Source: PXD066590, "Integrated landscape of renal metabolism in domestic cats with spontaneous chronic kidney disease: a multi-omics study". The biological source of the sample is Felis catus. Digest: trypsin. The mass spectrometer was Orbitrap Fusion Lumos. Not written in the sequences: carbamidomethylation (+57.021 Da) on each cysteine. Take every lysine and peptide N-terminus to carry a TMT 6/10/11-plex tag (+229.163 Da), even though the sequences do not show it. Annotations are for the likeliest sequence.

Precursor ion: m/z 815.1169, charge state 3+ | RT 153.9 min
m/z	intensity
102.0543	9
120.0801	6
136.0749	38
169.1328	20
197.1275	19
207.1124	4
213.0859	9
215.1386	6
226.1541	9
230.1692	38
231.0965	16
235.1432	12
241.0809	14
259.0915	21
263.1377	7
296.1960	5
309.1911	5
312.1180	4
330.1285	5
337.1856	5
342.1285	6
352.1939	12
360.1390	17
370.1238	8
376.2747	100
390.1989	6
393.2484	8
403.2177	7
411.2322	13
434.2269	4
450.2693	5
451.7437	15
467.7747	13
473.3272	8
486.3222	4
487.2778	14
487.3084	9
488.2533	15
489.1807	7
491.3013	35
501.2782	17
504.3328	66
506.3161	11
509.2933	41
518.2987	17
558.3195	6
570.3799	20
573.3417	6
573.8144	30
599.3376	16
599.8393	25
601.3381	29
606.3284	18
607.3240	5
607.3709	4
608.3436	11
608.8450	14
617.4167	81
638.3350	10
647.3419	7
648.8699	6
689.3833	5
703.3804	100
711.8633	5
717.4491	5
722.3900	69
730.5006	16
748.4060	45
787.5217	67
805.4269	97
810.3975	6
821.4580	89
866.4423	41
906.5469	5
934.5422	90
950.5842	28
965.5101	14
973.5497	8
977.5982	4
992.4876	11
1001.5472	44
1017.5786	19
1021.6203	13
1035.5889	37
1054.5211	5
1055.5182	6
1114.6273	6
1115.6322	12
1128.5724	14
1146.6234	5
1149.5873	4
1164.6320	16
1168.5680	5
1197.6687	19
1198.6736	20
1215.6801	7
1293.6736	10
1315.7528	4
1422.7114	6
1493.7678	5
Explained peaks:
102.0543: Imm-E
136.0749: Imm-Y
230.1692: whole tag
312.1180: int EEA-H2O
330.1285: int EEA
342.1285: int TEE-H2O
360.1390: int TEE
376.2747: y1
486.3222: y2-H2O
487.3084: y2-NH3
489.1807: int TEEE
504.3328: y2
506.3161: b2
617.4167: y3
722.3900: b4
730.5006: y4
787.5217: y5
821.4580: b5
906.5469: a6
934.5422: b6
950.5842: y6
1017.5786: b7-H2O
1021.6203: y7
1035.5889: b7
1146.6234: b8-H2O
1164.6320: b8
1293.6736: b9
1422.7114: b10
Peptide call: YITDVLTEEEAYGILQK, 0.99
Calculated monoisotopic mass: 2442.3300 Da; Precursor mass error: -0.4 ppm; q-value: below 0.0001; From protein: L-fuconate dehydratase (ENOSF1, A0ABI7WES6); Protein's organism: Felis catus